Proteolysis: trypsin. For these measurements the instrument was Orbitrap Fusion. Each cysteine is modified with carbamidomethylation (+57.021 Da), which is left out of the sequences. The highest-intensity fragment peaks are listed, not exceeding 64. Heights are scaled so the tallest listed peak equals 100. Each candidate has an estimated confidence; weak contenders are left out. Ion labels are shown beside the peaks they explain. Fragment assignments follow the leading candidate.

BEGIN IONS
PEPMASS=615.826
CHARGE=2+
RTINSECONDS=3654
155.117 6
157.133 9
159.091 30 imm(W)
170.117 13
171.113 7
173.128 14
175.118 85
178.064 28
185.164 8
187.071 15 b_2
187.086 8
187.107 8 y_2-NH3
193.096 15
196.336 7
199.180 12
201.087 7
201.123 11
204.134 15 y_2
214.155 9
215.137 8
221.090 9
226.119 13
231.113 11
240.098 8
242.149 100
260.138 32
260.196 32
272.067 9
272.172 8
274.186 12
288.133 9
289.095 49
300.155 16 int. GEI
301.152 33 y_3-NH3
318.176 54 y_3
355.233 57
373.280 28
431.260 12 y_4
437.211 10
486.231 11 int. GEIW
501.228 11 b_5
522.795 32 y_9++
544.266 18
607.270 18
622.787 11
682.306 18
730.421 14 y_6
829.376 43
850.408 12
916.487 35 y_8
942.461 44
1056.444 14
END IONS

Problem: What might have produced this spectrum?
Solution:
  ADKGEIWINGK, 99%

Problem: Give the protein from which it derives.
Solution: Sugar ABC transporter, ATP-binding protein (SPO0378, Q5LXG3, Ruegeria pomeroyi), residues 57 to 67.

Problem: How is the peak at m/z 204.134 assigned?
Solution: Peak at m/z 204.134, assigned y_2: the last 2 residues (GK), charge 1+.

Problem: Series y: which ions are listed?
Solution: y2, y3, y4, y6, y8 and y9.